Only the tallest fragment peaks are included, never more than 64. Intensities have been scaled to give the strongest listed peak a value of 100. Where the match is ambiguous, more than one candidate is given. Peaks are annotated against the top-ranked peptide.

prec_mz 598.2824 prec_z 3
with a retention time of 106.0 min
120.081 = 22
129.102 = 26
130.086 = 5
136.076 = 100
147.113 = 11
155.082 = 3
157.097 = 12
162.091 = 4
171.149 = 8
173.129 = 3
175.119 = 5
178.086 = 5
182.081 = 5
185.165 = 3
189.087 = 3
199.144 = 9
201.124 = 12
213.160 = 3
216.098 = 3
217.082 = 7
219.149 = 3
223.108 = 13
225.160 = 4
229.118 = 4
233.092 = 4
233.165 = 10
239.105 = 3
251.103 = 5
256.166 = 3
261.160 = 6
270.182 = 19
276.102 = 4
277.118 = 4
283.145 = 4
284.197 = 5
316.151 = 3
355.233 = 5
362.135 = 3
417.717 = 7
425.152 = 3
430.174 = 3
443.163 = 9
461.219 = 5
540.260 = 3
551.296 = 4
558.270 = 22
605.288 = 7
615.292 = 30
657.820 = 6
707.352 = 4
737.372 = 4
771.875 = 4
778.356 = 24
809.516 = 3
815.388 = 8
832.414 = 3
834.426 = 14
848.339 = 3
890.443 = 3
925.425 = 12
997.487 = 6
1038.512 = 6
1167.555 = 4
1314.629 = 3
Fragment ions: y1 +K (147.11); y5 (605.29); y7 +NI (832.41); y10 +E(na)AI (1167.56); y11 +F (1314.63); y11++ (657.82); y12++ +V (707.35); y13++ +E (771.88); y14++ +S (815.39); b2 +YS (251.10); b7 (848.34); y1-H2O (129.10); y1-NH3 (130.09); b2-H2O (233.09); b3-H2O (362.14); a2 (223.11); SEV internal (316.15); imm F (120.08); imm Y (136.08)
Proposed peptide: YSEVFEAINITNNEK with a sodium ion in place of a proton (+21.982 Da); the site is not settled, good
Neutral mass: 1791.825 Da

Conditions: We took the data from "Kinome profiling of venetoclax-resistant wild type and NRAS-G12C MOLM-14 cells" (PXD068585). Material from Homo sapiens was analysed. Recorded for this sample: strain: MOLM-14; material: cells; genotype: NRAS G12C; extract: multiplexed kinase inhibitor bead enrichment. Digested with trypsin. Mass spectrometer Q Exactive HF, fragmentation HCD.